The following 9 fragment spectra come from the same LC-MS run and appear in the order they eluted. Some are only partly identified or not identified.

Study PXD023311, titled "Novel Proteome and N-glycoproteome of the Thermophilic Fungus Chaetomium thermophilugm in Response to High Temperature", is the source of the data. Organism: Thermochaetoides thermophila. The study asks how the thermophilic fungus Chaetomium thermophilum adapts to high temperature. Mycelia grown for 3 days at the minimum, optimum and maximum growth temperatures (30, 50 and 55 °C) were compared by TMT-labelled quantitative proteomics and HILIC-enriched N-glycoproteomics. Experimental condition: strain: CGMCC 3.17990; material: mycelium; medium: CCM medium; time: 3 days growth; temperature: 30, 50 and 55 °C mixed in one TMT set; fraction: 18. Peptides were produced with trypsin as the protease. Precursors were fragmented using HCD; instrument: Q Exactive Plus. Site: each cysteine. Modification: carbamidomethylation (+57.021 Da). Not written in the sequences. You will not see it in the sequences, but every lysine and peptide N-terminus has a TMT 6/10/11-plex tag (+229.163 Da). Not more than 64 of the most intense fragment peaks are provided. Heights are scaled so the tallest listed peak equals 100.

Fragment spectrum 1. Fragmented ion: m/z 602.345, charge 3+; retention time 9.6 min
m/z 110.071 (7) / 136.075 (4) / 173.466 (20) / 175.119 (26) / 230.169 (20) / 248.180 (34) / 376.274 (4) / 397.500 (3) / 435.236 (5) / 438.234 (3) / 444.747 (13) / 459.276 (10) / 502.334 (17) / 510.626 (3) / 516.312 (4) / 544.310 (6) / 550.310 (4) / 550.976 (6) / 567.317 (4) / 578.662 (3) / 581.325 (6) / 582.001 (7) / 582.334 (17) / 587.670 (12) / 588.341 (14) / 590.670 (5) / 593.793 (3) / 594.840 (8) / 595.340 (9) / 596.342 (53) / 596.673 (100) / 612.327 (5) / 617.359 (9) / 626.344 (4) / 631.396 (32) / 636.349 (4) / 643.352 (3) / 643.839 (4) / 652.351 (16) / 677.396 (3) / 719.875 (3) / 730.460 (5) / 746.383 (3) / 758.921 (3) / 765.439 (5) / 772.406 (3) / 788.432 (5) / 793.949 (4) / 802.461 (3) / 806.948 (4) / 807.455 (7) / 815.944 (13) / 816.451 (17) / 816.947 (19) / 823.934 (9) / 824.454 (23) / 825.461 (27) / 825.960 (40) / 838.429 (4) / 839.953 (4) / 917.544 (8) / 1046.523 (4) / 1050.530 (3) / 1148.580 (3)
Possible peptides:
* TGKGDRDDIITR - 55%
Assigned peaks: precursor-NH3+++ = 596.67, precursor-H2O+++ = 596.34, y1+ = 175.12, tag ion = 230.17, y4+ = 502.33, b8++ = 652.35, y7++ = 444.75, b5++ = 459.28, y5+ = 617.36, b7++ isotope = 595.34, b7++ = 594.84, b5+ = 917.54, b11-NH3++ = 807.46, b10++ = 765.44, b8-NH3++ = 643.84, b11-H2O++ = 806.95, b8-H2O++ = 643.35

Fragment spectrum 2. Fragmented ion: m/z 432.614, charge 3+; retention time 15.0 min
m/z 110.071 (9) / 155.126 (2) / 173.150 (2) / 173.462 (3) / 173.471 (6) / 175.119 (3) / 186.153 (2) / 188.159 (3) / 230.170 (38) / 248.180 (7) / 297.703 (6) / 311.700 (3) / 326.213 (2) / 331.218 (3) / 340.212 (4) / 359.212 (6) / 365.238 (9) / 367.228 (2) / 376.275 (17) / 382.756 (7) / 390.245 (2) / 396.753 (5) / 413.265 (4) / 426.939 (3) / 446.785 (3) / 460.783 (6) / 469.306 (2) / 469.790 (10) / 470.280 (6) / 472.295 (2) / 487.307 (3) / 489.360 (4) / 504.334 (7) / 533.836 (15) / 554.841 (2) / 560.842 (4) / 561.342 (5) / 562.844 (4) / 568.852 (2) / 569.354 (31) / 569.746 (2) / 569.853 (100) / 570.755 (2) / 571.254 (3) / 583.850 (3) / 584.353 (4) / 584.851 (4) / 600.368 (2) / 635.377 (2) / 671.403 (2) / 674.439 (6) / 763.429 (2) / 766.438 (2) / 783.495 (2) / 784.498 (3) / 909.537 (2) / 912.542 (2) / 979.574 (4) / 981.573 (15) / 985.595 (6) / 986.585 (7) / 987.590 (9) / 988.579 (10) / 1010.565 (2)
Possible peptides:
* VHRLGQK - 30%
Assigned peaks: tag ion = 230.17, y1+ = 376.28, imm. H = 110.07, y2+ = 504.33, y4+ = 674.44, b6++ = 460.78, b5++ = 396.75, precursor-NH3+++ = 426.94, b3++ = 311.70, y2-NH3+ = 487.31

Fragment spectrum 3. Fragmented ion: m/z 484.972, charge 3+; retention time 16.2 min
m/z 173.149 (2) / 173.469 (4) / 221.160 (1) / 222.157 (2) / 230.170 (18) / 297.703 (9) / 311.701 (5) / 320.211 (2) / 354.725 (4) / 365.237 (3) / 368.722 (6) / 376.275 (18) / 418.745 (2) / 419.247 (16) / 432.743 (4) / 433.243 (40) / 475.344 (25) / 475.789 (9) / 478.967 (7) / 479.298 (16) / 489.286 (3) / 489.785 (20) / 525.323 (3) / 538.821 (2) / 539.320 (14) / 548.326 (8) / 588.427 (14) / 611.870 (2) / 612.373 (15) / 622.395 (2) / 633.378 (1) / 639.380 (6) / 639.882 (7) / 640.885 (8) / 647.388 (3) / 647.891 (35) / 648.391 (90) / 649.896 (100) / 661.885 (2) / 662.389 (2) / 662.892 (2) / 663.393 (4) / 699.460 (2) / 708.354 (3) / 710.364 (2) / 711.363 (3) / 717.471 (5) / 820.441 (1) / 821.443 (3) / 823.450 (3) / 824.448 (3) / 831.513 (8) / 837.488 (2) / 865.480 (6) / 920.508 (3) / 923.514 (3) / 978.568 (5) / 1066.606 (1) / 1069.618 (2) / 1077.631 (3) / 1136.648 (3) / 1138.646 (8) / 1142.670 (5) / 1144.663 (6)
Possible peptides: unidentified

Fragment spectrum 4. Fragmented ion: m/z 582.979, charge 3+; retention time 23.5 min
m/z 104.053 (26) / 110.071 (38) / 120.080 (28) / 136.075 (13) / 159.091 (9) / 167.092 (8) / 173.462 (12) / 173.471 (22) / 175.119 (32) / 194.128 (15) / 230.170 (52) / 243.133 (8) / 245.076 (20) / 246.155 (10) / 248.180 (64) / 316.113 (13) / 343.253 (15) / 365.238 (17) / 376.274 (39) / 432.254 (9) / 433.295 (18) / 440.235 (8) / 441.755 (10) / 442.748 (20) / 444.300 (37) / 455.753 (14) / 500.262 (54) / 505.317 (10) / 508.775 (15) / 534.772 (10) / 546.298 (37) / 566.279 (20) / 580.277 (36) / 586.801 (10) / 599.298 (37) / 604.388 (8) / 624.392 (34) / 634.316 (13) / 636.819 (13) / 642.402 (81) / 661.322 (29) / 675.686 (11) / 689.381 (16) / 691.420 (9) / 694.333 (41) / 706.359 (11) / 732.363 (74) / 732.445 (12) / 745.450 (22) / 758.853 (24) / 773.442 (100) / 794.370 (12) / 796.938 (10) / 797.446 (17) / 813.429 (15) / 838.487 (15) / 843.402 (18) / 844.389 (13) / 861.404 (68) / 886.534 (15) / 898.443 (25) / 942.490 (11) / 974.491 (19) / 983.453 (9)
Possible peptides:
* LTPTMLEADNSVAR - 99%
Cleavages seen: 11 of 13
Assigned peaks: b5+ = 773.44, b4+ = 642.40, y7+ = 732.36, y8+ = 861.40, tag ion = 230.17, y13-NH3++ = 694.33, b2+ = 444.30, y5+ = 546.30, b4-H2O+ = 624.39, y1+ = 175.12, y6+ = 661.32, imm. M = 104.05, a5+ = 745.45, y9+ = 974.49, b1+ = 343.25, internal EAD = 316.11, y2+ = 246.16, y4+ = 432.25, internal LE = 243.13

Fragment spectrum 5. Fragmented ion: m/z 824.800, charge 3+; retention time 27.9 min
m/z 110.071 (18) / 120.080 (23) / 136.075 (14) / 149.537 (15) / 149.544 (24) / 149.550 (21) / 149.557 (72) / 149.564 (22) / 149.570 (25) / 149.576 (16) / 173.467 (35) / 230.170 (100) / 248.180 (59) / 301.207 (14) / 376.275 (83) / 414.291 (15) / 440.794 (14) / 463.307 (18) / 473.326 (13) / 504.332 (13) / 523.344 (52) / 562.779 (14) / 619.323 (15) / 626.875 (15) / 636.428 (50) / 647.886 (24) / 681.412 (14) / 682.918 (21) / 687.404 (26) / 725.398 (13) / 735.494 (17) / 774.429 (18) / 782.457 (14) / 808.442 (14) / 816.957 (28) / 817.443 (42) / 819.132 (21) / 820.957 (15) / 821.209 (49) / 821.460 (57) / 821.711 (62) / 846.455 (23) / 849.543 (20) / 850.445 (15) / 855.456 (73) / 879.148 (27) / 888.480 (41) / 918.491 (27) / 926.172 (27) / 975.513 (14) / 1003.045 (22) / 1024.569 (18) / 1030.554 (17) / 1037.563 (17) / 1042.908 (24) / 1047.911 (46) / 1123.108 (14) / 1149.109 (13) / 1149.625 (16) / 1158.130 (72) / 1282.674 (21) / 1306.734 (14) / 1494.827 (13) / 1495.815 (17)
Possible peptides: unassigned

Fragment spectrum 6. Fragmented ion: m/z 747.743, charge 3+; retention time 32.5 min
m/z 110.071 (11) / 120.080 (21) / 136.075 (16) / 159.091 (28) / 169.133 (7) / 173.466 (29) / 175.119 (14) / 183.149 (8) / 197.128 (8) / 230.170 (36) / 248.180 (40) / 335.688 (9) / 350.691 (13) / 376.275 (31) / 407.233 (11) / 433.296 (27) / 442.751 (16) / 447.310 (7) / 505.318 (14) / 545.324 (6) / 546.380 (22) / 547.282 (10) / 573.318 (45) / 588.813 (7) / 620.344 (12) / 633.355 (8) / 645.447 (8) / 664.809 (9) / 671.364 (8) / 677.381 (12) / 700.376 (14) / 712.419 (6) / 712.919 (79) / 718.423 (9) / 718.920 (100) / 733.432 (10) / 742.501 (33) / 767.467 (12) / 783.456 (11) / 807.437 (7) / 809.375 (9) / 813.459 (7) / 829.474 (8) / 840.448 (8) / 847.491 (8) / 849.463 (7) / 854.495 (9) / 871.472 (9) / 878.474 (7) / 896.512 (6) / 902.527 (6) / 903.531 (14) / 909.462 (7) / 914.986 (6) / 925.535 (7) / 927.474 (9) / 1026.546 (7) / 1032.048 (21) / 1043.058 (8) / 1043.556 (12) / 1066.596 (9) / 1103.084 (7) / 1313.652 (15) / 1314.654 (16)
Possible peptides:
* FWHLAYQYGLLDEK - 95%
Cleavages seen: 9 of 13
Assigned peaks: tag ion = 230.17, y1+ = 376.28, imm. W = 159.09, imm. F = 120.08, imm. Y = 136.08, b5++ = 442.75, y6+ = 903.53, b3+ = 700.38, y2+ = 505.32, b3++ = 350.69, y3+ = 620.34, imm. H = 110.07, b4++ = 407.23, y4+ = 733.43, y7+ = 1066.60, b4+ = 813.46
Probable second peptide in the scan: YGVQYSVTADWPVLGK, 3+, precursor 747.75. Ions: y2+ = 433.30, y3+ = 546.38, y4+ = 645.45, b4+ = 677.38, y5+ = 742.50, b5+ = 840.45, b6+ = 927.47, b7+ = 1026.55, b10+ = 1313.65

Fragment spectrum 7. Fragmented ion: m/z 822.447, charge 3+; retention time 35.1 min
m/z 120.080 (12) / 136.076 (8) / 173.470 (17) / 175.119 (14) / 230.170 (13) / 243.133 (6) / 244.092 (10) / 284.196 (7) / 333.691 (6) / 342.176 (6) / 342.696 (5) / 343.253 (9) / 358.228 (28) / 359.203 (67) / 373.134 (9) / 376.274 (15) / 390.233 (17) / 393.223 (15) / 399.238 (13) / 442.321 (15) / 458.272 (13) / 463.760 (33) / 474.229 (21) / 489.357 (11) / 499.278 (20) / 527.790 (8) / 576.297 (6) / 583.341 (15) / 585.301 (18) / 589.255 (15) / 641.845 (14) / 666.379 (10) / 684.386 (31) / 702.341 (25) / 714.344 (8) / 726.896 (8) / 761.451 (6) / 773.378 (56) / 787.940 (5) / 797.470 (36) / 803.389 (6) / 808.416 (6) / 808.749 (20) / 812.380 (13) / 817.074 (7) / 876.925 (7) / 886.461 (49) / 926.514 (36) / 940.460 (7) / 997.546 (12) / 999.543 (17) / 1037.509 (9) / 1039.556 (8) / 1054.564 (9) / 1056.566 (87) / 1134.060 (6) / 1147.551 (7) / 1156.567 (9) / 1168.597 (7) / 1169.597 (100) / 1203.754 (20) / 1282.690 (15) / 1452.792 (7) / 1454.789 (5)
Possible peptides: unknown

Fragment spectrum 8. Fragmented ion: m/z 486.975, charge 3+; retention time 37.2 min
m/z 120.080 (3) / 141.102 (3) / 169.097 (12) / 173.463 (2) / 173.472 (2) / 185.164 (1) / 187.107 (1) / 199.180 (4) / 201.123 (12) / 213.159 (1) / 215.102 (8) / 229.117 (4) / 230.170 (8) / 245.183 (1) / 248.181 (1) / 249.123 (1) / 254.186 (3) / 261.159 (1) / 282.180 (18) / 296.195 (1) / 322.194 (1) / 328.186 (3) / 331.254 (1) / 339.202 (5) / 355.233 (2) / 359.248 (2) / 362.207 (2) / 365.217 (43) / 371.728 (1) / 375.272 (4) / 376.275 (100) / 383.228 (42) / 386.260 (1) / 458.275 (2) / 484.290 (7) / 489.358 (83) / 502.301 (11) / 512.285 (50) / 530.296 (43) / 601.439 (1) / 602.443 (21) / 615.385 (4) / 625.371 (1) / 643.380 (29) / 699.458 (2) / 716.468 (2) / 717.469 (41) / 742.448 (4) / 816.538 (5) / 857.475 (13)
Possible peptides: none found

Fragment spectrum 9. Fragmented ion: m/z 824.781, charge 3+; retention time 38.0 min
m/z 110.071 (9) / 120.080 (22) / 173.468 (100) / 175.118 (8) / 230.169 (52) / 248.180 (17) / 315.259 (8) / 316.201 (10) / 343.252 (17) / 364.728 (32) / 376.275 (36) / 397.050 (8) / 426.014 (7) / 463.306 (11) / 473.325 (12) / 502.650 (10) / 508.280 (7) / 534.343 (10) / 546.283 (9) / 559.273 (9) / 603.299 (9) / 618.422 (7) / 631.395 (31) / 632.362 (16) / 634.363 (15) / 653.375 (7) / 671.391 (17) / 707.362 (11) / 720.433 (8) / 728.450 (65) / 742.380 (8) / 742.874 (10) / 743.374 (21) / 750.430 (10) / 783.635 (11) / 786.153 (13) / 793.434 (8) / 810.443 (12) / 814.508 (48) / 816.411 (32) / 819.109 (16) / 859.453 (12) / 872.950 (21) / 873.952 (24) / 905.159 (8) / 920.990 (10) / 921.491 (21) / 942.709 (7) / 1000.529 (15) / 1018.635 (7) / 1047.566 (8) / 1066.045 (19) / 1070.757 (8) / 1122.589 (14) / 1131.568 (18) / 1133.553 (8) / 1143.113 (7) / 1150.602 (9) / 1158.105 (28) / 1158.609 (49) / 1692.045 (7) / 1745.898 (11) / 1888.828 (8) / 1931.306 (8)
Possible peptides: unidentified